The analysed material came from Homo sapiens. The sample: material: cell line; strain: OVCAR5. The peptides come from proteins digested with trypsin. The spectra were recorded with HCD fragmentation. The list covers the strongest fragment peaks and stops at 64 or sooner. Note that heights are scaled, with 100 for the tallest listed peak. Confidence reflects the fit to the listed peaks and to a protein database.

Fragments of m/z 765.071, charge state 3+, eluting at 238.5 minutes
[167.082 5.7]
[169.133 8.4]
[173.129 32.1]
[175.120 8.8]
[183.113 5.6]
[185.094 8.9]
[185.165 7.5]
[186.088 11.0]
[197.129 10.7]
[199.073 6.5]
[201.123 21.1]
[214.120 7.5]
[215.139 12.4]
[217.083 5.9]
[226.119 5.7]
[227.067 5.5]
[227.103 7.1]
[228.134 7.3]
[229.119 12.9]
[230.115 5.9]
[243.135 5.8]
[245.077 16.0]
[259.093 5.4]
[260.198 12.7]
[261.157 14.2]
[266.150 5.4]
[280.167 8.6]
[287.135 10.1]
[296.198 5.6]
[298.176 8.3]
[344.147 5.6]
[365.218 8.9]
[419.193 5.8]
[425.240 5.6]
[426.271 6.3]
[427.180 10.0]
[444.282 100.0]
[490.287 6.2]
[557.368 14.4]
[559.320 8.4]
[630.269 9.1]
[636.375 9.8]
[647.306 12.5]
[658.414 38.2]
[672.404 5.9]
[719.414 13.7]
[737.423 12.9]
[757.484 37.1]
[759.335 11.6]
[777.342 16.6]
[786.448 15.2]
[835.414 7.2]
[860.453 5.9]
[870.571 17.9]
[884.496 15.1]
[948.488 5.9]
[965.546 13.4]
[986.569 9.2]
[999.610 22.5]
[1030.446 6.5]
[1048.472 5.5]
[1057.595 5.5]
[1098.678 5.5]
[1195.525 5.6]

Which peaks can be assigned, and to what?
[(260.198, "y2"), (444.282, "y4"), (557.368, "y5"), (658.414, "y6"), (757.484, "y7"), (870.571, "y8"), (999.610, "y9"), (1098.678, "y10"), (245.077, "b2"), (344.147, "b3"), (630.269, "b6"), (777.342, "b7"), (1195.525, "b11"), (426.271, "y4-H2O"), (227.067, "b2-H2O"), (427.180, "b4-H2O"), (759.335, "b7-H2O"), (1030.446, "b10-H2O"), (217.083, "a2"), (167.082, "int(PS-H2O)"), (173.129, "int(VT-CO)"), (183.113, "int(VT-H2O)"), (185.094, "int(PS)"), (186.088, "int(GQ)"), (197.129, "int(TI-H2O)"), (201.123, "int(VT)"), (215.139, "int(TI)"), (229.119, "int(VE)"), (243.135, "int(EI)"), (280.167, "int(IPS-H2O)"), (287.135, "int(TGQ)"), (298.176, "int(IPS)"), (419.193, "int(FPSS)"), (647.306, "int(PSSFVE)")]

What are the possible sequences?
1. EDVTGQFPSSFVEIVTIPSLK - 99%